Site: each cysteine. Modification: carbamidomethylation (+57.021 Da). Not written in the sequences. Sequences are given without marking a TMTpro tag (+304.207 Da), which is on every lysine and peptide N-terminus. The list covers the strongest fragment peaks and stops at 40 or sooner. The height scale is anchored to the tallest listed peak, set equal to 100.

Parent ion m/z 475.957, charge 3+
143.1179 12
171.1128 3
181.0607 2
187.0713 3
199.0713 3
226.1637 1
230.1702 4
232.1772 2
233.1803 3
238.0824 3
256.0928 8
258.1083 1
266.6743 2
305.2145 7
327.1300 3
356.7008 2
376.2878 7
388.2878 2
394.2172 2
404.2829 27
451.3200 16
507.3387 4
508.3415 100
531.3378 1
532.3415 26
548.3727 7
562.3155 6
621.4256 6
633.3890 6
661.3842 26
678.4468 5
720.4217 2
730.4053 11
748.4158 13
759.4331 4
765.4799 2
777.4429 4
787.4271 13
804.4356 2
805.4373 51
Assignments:
m/z 508.3415: y2
m/z 805.4373: b6
m/z 404.2829: b1
m/z 532.3415: b3
m/z 661.3842: b4
m/z 451.3200: y1
m/z 748.4158: b5
m/z 787.4271: b6-H2O
m/z 143.1179: internal-GL-CO
m/z 730.4053: b5-H2O
m/z 376.2878: a1
m/z 305.2145: whole tag
m/z 633.3890: a4
m/z 621.4256: y3
m/z 678.4468: y4
m/z 777.4429: a6
m/z 187.0713: internal-GE
m/z 171.1128: internal-GL
m/z 720.4217: a5
m/z 765.4799: y5
m/z 226.1637: y1²⁺
m/z 258.1083: internal-AGE
Plausible peptides: {"VAGESGLGK": "99%"}
Monoisotopic mass: 1424.8484 Da | Cleavages seen: 7 of 8 | Stretches of unproven order: A2-G3

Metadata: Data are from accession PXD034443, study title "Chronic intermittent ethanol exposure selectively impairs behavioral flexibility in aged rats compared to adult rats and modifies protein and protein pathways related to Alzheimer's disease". The sample under study is from Rattus norvegicus. Conditions of this sample: material: hippocampus; time: aged (70 weeks old at start); tmt mix: ethanol gavage and water gavage rats; fraction: 4. The peptides result from digestion with trypsin. Recorded on Q Exactive HF.